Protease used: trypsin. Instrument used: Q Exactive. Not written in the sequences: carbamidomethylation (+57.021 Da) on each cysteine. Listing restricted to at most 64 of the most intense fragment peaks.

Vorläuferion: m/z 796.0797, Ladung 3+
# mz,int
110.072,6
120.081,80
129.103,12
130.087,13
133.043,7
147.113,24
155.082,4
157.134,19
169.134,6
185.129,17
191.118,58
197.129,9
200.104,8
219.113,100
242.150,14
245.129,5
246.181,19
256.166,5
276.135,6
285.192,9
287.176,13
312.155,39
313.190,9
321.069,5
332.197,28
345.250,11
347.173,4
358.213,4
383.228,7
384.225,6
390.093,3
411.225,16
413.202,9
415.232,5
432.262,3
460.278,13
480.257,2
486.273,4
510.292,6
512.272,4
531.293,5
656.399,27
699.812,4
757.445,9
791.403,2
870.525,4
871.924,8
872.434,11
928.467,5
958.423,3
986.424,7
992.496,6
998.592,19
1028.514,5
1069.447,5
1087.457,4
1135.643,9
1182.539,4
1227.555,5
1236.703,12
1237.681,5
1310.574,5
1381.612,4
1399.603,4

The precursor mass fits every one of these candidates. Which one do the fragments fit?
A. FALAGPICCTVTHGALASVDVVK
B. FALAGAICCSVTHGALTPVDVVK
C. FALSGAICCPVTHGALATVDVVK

Answer: B, FALAGAICCSVTHGALTPVDVVK.

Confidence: near certain
Annotation:
110.072 → imm(H)
120.081 → imm(F)
129.103 → y1-18
130.087 → y1-17
133.043 → imm(C(cam))
147.113 → y1
157.134 → int(AL-28)
169.134 → int(PV-28)
185.129 → int(AL)
191.118 → a2
197.129 → int(PV)
200.104 → int(AGA)
219.113 → b2
242.150 → int(LAG)
246.181 → y2
256.166 → int(ALA)
312.155 → int(PVD)
313.190 → int(ALAG)
321.069 → int(CC)
332.197 → b3
345.250 → y3
383.228 → int(ALTP)
411.225 → int(PVDV)
413.202 → int(TPVD)
460.278 → y4
510.292 → int(PVDVV)
531.293 → b6
656.399 → y6
757.445 → y7
870.525 → y8
871.924 → y16^2
928.467 → y17^2
992.496 → y19^2
998.592 → y10
1135.643 → y11
1236.703 → y12